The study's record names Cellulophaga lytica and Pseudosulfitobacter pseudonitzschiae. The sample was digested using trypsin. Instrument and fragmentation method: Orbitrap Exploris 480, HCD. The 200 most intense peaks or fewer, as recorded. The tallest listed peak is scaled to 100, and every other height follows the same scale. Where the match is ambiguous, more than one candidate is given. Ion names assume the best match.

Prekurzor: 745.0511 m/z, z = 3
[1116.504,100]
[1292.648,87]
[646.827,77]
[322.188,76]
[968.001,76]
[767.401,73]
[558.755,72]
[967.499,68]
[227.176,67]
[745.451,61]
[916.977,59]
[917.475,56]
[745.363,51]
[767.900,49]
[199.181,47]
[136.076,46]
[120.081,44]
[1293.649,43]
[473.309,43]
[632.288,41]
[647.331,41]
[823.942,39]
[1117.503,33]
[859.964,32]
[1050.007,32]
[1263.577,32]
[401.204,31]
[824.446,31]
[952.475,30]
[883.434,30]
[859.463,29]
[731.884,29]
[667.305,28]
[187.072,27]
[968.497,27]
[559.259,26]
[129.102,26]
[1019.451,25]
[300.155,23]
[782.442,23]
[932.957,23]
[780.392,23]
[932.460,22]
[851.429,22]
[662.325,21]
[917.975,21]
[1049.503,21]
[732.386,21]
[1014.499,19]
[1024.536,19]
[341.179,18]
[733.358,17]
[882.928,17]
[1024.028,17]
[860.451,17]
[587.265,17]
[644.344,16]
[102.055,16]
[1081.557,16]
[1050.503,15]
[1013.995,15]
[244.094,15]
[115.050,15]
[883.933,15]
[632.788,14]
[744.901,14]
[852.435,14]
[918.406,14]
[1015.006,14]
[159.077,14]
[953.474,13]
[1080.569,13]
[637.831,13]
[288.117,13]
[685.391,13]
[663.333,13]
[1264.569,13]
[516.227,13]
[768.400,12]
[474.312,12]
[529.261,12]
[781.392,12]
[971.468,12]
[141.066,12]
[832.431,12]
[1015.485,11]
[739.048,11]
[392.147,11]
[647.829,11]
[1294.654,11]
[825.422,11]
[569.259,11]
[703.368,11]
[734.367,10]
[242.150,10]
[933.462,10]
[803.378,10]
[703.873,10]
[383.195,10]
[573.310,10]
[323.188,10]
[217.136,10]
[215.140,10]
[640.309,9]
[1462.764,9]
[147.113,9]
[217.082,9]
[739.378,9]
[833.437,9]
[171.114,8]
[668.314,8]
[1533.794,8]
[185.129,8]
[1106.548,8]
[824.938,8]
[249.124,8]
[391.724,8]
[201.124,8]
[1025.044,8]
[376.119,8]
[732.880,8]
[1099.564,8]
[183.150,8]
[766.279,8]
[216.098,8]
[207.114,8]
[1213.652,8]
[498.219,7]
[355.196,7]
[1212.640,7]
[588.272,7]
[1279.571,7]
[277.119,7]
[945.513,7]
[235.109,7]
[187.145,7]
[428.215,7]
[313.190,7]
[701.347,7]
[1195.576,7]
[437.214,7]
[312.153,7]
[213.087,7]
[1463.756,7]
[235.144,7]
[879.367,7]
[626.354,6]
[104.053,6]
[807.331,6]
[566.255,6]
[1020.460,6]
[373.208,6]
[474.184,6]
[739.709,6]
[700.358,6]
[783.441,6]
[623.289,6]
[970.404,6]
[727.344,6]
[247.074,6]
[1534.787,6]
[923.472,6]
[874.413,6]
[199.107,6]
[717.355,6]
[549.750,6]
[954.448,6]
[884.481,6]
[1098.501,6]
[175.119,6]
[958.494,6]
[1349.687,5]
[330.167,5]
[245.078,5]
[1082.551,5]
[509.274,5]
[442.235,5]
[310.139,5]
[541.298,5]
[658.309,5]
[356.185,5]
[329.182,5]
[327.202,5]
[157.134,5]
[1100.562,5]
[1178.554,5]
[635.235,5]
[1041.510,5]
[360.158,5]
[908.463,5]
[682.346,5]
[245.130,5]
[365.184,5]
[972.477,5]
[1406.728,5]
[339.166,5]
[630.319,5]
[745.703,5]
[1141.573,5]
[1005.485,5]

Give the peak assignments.
* 175.119 = y1 +R
* 322.188 = y2 +F
* 437.214 = y3 +D
* 566.255 = y4 +E
* 667.305 = y5 +T
* 780.392 = y6 +L
* 851.429 = y7 +A
* 952.475 = y8 +T
* 1080.569 = y9 +K
* 1292.648 = y11 +PD
* 646.827 = y11^2+
* 703.368 = y12^2+ +L
* 1462.764 = y13 +G
* 731.884 = y13^2+
* 1533.794 = y14 +A
* 767.401 = y14^2+
* 823.942 = y15^2+ +I
* 859.463 = y16^2+ +A
* 916.977 = y17^2+ +D
* 967.499 = y18^2+ +T
* 1024.028 = y19^2+ +L
* 1081.557 = y20^2+ +D
* 187.072 = b2 +AD
* 300.155 = b3 +L
* 401.204 = b4 +T
* 516.227 = b5 +D
* 587.265 = b6 +A
* 700.358 = b7 +I
* 637.831 = y11-H2O^2+
* 908.463 = y17-NH3^2+
* 958.494 = y18-H2O^2+
* 383.195 = b4-H2O
* 498.219 = b5-H2O
* 569.259 = b6-H2O
* 682.346 = b7-H2O
* 159.077 = a2
* 373.208 = a4
* 739.048 = precursor-H2O^3+
* 157.134 = internal AI-CO
* 171.114 = internal GL
* 185.129 = internal AI
* 187.145 = internal LT-CO
* 213.087 = internal PD
* 215.140 = internal LT
* 217.082 = internal TD
* 242.150 = internal IAG
* 245.078 = internal ED
* 288.117 = internal TDA
* 312.153 = internal DLT-H2O
* 313.190 = internal AIAG
* 330.167 = internal DLT
* 392.147 = internal EDF
* 626.354 = internal PDKTAL
* 102.055 = imm(E)
* 120.081 = imm(F)
* 323.188 = y2 13C
* 588.272 = b6 13C
* 647.331 = y11^2+ 13C
* 647.829 = y11^2+ 13C2
* 668.314 = y5 13C
* 703.873 = y12^2+ 13C
* 732.386 = y13^2+ 13C
* 739.378 = precursor-H2O^3+ 13C
* 739.709 = precursor-H2O^3+ 13C2
* 767.900 = y14^2+ 13C
* 768.400 = y14^2+ 13C2
* 781.392 = y6 13C
* 824.446 = y15^2+ 13C
* 852.435 = y7 13C
* 859.964 = y16^2+ 13C
* 917.475 = y17^2+ 13C
* 917.975 = y17^2+ 13C2
* 953.474 = y8 13C
* 968.001 = y18^2+ 13C
* 968.497 = y18^2+ 13C2
* 1024.536 = y19^2+ 13C
* 1025.044 = y19^2+ 13C2
* 1293.649 = y11 13C
* 1294.654 = y11 13C2
* 1463.756 = y13 13C
* 1534.787 = y14 13C

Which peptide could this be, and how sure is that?
ADLTDAIAGLPDKTALTEDFR
How sure: confident, 99%
Next best: n/a
Probably co-isolated: GGEFEDMIAYVDENGHLTDTPPDPTKK, charge 4, m/z 744.84; its peaks: b2 115.050, y1 147.113, b3 244.094, y4 473.309, b6 635.235, y6 685.391, y7 782.442, y10 1099.564, y13 1406.728